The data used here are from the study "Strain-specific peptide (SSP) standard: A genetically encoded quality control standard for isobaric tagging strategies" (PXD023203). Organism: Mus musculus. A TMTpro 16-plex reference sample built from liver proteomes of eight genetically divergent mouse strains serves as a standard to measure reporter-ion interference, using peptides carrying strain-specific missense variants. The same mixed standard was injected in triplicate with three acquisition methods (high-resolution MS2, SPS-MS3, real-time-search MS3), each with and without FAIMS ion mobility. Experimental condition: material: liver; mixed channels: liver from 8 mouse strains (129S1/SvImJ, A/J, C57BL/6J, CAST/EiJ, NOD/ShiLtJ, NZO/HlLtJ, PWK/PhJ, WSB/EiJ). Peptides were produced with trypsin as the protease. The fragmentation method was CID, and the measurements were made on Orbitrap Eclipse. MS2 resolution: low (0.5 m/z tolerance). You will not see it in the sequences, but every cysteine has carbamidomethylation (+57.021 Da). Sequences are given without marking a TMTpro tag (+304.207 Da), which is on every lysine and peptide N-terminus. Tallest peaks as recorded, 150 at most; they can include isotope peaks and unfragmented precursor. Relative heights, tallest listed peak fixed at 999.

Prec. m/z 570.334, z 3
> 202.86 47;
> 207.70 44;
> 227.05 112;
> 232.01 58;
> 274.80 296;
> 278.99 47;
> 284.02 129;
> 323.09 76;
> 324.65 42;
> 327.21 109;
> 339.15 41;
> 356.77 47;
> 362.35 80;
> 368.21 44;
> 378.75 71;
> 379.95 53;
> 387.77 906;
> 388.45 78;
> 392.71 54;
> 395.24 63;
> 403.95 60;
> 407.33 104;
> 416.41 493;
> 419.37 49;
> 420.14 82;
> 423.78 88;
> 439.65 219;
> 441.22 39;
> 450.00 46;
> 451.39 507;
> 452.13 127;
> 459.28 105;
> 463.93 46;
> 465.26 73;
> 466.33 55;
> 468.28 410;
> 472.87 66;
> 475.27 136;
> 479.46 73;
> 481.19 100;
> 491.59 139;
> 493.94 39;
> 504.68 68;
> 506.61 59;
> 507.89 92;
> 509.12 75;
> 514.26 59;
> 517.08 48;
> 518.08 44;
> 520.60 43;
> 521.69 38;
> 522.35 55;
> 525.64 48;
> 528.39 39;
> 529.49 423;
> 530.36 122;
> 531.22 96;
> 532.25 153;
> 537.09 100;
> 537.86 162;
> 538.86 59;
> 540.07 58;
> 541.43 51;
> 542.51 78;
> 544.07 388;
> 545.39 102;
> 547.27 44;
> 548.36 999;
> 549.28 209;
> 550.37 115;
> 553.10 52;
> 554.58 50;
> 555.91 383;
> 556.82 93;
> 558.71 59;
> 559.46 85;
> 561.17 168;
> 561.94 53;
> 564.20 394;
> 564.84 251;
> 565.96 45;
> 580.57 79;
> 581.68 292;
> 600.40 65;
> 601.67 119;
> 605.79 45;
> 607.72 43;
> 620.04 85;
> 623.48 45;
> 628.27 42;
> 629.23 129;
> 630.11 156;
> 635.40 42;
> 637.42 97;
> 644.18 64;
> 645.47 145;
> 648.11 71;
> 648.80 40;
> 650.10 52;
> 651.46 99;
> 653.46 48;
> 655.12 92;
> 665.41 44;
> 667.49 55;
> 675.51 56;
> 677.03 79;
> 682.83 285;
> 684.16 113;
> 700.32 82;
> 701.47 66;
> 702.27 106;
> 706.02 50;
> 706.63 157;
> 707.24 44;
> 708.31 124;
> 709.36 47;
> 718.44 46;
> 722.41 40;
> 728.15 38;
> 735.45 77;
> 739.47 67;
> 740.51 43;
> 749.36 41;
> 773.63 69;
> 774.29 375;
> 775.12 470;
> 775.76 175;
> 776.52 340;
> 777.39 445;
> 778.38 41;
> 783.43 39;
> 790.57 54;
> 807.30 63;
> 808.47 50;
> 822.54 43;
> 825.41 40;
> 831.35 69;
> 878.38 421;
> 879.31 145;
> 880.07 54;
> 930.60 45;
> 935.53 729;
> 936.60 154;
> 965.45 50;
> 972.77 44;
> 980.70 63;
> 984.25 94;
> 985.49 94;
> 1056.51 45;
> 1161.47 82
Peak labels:
451.39  y1 +K
548.36  y2 +P
274.80  y2^2+
774.29  y4 +PE
387.77  y4^2+
831.35  y5 +G
416.41  y5^2+
452.13  y6^2+ +A
1056.51  y8 +PG
362.35  b1 +G
459.28  b2 +P
653.46  b4 +PP
878.38  b7 +PGA
439.65  b7^2+
935.53  b8 +G
468.28  b8^2+
1161.47  b10 +PE
630.11  b11^2+ +P
507.89  b9-18^2+
564.20  precursor-18^3+
549.28  y2 13C
879.31  b7 13C
936.60  b8 13C
Peptide candidates:
  GPPPPGAGPEPK, 0.99
Mods: only the fixed ones | Formula: C66[13C]14H127N15[15N]4O21 | Calculated mass: 1707.9805 Da | Intensity explained: 38% | From protein: Protein SCO1 homolog, mitochondrial (Sco1, Q5SUC9) | Location: 51-62 | Neutral mass: 1707.980 Da | Specificity: one end was not made by the enzyme